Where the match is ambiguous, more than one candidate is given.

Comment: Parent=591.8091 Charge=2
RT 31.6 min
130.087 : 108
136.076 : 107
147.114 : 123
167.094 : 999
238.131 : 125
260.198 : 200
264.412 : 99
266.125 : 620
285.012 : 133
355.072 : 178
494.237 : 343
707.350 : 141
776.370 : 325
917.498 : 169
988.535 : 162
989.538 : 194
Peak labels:
  147.114 y1
  260.198 y2
  917.498 y8
  988.535 y9
  266.125 b2
  494.237 b4
  707.350 b6
  130.087 y1-NH3
  776.370 b7-H2O
  167.094 a1
  238.131 a2
  989.538 y9 iso1
Putative IDs:
1. H[+57.0215]ADLVNSELK - 0.70
2. [+57.0215]-HADLVNSELK - 0.20
The site of the modification is ambiguous.
Source protein: Nebulin (Neb, A0A571BF58)

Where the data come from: The analysed material came from Mus musculus. Cleaved with trypsin. Data were collected on Q Exactive.